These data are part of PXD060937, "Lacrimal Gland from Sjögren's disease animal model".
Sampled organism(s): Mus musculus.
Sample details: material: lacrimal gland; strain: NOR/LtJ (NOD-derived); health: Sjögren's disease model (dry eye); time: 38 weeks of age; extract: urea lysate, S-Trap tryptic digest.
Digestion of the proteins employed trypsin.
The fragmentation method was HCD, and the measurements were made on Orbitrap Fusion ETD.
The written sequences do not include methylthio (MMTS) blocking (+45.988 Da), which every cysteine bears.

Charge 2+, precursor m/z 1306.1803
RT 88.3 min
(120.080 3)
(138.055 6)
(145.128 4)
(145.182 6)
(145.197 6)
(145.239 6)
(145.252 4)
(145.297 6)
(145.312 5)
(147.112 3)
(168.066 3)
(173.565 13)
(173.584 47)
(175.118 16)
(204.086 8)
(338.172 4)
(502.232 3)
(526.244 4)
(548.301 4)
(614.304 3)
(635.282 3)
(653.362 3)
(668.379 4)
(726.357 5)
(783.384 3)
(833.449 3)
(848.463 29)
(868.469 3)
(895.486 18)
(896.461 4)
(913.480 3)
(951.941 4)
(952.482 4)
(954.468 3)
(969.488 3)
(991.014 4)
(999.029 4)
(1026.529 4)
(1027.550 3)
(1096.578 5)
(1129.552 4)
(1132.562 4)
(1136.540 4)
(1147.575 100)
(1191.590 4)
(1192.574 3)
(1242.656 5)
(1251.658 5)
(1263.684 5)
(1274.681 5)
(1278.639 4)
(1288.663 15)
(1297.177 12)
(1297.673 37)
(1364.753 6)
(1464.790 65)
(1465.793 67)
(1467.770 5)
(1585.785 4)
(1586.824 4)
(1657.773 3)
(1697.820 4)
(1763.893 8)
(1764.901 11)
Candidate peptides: {"EMIQLPGTRPILDPSDFLGLQDR": "90%"}
Elemental formula: C115H187N31O36S
Calculated mass: 2610.3476 Da
Mass error: -0.6 ppm
Intensity explained: 56%
Bonds covered: 6 of 22
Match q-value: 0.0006
Species: Mus musculus
Measured neutral mass: 2610.346 Da
Residues the ladder does not order: E1-Q4, P6-R9, P10-D13, P14-D16, F17-D22
Peak labels:
120.080: imm(F)
175.118: y1
502.232: b4
848.463: y7
913.480: y16-NH3^2
999.029: y18^2
1026.529: b9
1129.552: y10-H2O
1147.575: y10
1297.177: p-H2O^2
1297.673: p-NH3^2
1464.790: b13
1465.793: b13 M+1
1763.893: b16
1764.901: b16 M+1